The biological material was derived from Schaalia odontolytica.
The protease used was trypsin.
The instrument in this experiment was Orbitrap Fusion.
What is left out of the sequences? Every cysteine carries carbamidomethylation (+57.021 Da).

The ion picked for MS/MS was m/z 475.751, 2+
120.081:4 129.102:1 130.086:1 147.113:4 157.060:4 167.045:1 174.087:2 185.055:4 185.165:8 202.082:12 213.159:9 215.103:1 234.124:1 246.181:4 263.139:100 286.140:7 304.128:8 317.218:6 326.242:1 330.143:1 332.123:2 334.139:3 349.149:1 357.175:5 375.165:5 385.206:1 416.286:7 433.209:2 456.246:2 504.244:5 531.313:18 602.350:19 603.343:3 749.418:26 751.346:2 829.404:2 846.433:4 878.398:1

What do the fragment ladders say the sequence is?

Precursor at m/z 475.751 and 2+, hence neutral mass 949.487 Da.

The y series goes from the C-terminus, and its starting value is water plus a proton (19.018):
y1 147.113: +128.095 = K
y2 246.181: +99.068 = V
y3 317.218: +71.037 = A
y4 416.286: +99.068 = V
y5 531.313: +115.027 = D
y6 602.350: +71.037 = A
y7 749.418: +147.068 = F
Last y ion to whole peptide (MH+): 201.08 = a gap that fits N + S (order open)

b ions: N-terminus first, starting mass one proton (1.007):
b2 202.082: +201.075 = a gap that fits N + S (order open)
b3 349.149: +147.067 = F

Sequence with mass gaps: [gap 201.075]FADVAVK.

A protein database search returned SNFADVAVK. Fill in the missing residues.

201.075 Da is SN, whose residues add up to 201.075.
The whole peptide comes to 949.487 Da, against 949.487 measured.

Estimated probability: 99%
Labelled peaks: 147.113 y1; 246.181 y2; 317.218 y3; 416.286 y4; 531.313 y5; 602.350 y6; 749.418 y7; 202.082 b2; 349.149 b3; 129.102 y1-H2O; 130.086 y1-NH3; 846.433 y8-NH3; 185.055 b2-NH3; 332.123 b3-NH3; 174.087 a2; 286.140 int ADV; 334.139 int FAD; 357.175 int ADVA; 385.206 int DVAV; 433.209 int FADV; 120.081 immonium F